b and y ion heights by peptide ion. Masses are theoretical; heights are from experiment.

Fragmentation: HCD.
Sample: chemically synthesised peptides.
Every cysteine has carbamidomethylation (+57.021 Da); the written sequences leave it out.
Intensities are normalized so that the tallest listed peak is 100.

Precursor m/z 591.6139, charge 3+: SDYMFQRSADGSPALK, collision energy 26
<pre>
147.113 (4) [y_1]
203.066 (19) [b_2]
260.197 (3) [y_2]
366.130 (27) [b_3]
428.287 (6) [y_4]
464.703 (1) [b_7 2+]
497.170 (3) [b_4]
501.272 (8) [y_10 2+]
515.319 (1) [y_5]
565.302 (25) [y_11 2+]
572.340 (10) [y_6]
638.836 (100) [y_12 2+]
687.367 (12) [y_7]
704.356 (79) [y_13 2+]
758.404 (3) [y_8]
785.888 (69) [y_14 2+]
843.401 (9) [y_15 2+]
845.436 (4) [y_9]
</pre>

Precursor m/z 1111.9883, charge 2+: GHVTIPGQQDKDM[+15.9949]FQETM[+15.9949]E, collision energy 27
<pre>
195.088 (50) [b_2]
294.156 (62) [b_3]
295.096 (11) [y_2]
395.204 (71) [b_4]
396.144 (20) [y_3]
508.288 (100) [b_5]
525.186 (5) [y_4]
605.341 (3) [b_6]
653.245 (8) [y_5]
653.252 (8) [y_10 2+]
662.362 (2) [b_7]
712.335 (1) [b_13 2+]
785.870 (1) [b_14 2+]
790.421 (5) [b_8]
849.899 (7) [b_15 2+]
858.348 (15) [y_14 2+]
914.420 (15) [b_16 2+]
918.479 (5) [b_9]
947.349 (5) [y_7]
964.944 (14) [b_17 2+]
1014.948 (3) [y_17 2+]
1033.506 (6) [b_10]
1038.462 (14) [b_18 2+]
1161.601 (4) [b_11]
1190.470 (8) [y_9]
1276.628 (5) [b_12]
1305.497 (3) [y_10]
1423.663 (4) [b_13]
1433.556 (4) [y_11]
1570.732 (4) [b_14]
1618.636 (3) [y_13]
1715.689 (75) [y_14]
1827.833 (3) [b_16]
1828.773 (6) [y_15]
1929.820 (5) [y_16]
</pre>

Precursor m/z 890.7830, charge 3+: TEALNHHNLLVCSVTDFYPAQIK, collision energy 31
<pre>
147.113 (9) [y_1]
231.098 (24) [b_2]
260.197 (12) [y_2]
302.135 (14) [b_3]
388.255 (4) [y_3]
402.193 (4) [b_7 2+]
459.215 (67) [b_8 2+]
515.757 (100) [b_9 2+]
556.345 (94) [y_5]
572.299 (70) [b_10 2+]
621.833 (29) [b_11 2+]
666.321 (7) [b_6]
701.848 (9) [b_12 2+]
719.409 (21) [y_6]
745.364 (4) [b_13 2+]
803.379 (14) [b_7]
866.477 (15) [y_7]
902.936 (5) [b_16 2+]
917.422 (14) [b_8]
981.504 (13) [y_8]
1030.506 (19) [b_9]
1082.552 (39) [y_9]
1143.591 (25) [b_10]
1181.620 (5) [y_10]
1242.659 (15) [b_11]
1268.652 (16) [y_11]
1428.683 (11) [y_12]
</pre>

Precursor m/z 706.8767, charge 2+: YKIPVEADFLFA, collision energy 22
<pre>
237.123 (84) [y_2]
292.166 (30) [b_2]
350.207 (7) [y_3]
405.250 (36) [b_3]
532.277 (14) [b_9 2+]
588.819 (18) [b_10 2+]
662.353 (100) [b_11 2+]
730.413 (13) [b_6]
801.451 (12) [b_7]
812.383 (8) [y_7]
916.477 (11) [b_8]
1008.504 (32) [y_9]
1063.546 (30) [b_9]
1176.630 (97) [b_10]
</pre>

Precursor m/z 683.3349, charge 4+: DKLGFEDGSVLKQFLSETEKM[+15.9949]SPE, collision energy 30
<pre>
148.060 (21) [y_1]
244.129 (20) [b_2]
245.113 (100) [y_2]
332.145 (10) [y_3]
345.676 (2) [b_6 2+]
357.213 (14) [b_3]
414.235 (3) [b_4]
419.187 (18) [y_7 2+]
479.181 (3) [y_4]
524.751 (4) [b_10 2+]
561.303 (9) [b_5]
588.977 (8) [b_16 3+]
607.276 (24) [y_5]
645.340 (7) [b_12 2+]
690.346 (8) [b_6]
709.370 (43) [b_13 2+]
736.318 (22) [y_6]
782.904 (65) [b_14 2+]
800.398 (5) [b_21 3+]
829.409 (44) [b_22 3+]
829.737 (32) [y_22 3+]
837.366 (38) [y_7]
839.446 (33) [b_15 2+]
841.919 (8) [y_14 2+]
862.394 (4) [b_8]
882.962 (16) [b_16 2+]
891.453 (6) [y_15 2+]
934.969 (4) [y_16 2+]
947.483 (13) [b_17 2+]
949.426 (16) [b_9]
966.408 (10) [y_8]
1048.495 (11) [b_10]
1053.440 (20) [y_9]
1062.528 (11) [b_19 2+]
1126.576 (7) [b_20 2+]
1161.579 (18) [b_11]
</pre>

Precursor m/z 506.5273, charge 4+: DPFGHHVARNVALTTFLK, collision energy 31
<pre>
147.113 (55) [y_1]
204.136 (1) [y_3 2+]
213.087 (21) [b_2]
254.660 (1) [y_4 2+]
260.197 (30) [y_2]
305.184 (1) [y_5 2+]
346.151 (2) [b_6 2+]
360.155 (4) [b_3]
361.726 (1) [y_6 2+]
407.265 (16) [y_3]
410.876 (3) [b_11 3+]
417.177 (1) [b_4]
434.555 (7) [b_12 3+]
472.249 (6) [b_13 3+]
490.624 (35) [y_13 3+]
508.313 (24) [y_4]
536.311 (32) [y_14 3+]
554.236 (5) [b_5]
555.318 (36) [y_15 3+]
566.276 (7) [b_10 2+]
581.851 (3) [y_10 2+]
604.341 (100) [y_16 3+]
609.361 (44) [y_5]
615.810 (12) [b_11 2+]
617.369 (36) [y_11 2+]
636.692 (13) [y_17 3+]
651.329 (28) [b_12 2+]
666.904 (50) [y_12 2+]
691.295 (2) [b_6]
707.871 (7) [b_13 2+]
722.445 (21) [y_6]
735.433 (53) [y_13 2+]
758.394 (2) [b_14 2+]
793.482 (9) [y_7]
803.962 (4) [y_14 2+]
808.918 (1) [b_15 2+]
832.473 (6) [y_15 2+]
906.007 (1) [y_16 2+]
1006.593 (1) [y_9]
</pre>